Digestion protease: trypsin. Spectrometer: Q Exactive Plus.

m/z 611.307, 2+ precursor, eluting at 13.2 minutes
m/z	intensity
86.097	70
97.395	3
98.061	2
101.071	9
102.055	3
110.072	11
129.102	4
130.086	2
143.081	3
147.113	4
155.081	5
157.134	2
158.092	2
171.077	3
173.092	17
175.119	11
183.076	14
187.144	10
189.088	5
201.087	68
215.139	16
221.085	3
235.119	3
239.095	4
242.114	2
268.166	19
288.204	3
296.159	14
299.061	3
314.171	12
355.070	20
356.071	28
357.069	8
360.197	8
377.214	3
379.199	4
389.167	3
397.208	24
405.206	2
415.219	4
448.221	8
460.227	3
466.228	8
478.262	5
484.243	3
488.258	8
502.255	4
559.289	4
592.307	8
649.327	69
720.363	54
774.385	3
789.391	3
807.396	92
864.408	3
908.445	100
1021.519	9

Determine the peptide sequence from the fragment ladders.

The neutral mass of the precursor (m/z 611.307, 2+) is 1220.599 Da.

y-ion series, C-terminus onward, starting at 19.018 (water plus a proton):
y1 175.119: +156.101 = R
y3 377.214: +202.095 = possibly A + M, or T + T
y4 478.262: +101.048 = T
y5 592.307: +114.045 = N
y6 649.327: +57.020 = G
y7 720.363: +71.036 = A
y8 807.396: +87.033 = S
y9 908.445: +101.049 = T
y10 1021.519: +113.074 = L/I
How far from the last y ion to MH+? 200.09 = possibly A + E

b ions: N-terminus first, starting mass one proton (1.007):
b2 201.087: +200.080 = possibly A + E
b3 314.171: +113.084 = L/I
b4 415.219: +101.048 = T
b5 502.255: +87.036 = S

What the steps support is [200.080]LTSAGNT[202.095]R; they leave the rest open. Read L as L or I.

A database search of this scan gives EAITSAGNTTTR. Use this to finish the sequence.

200.080 = EA (calculated 200.080)
202.095 = TT (calculated 202.095)
Its calculated mass is 1220.600 Da, and the precursor gives 1220.599.

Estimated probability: 99%
Assigned peaks: 86.097 is imm(L/I), 102.055 is a1, 158.092 is y1-NH3, 171.077 is int. TS-H2O, 173.092 is a2, 175.119 is y1, 183.076 is b2-H2O, 187.144 is int. IT-CO, 189.088 is int. TS, 201.087 is b2, 215.139 is int. IT, 296.159 is b3-H2O, 314.171 is b3, 377.214 is y3, 397.208 is b4-H2O, 415.219 is b4, 478.262 is y4, 484.243 is b5-H2O, 502.255 is b5, 592.307 is y5, 649.327 is y6, 720.363 is y7, 789.391 is y8-H2O, 807.396 is y8, 908.445 is y9, 1021.519 is y10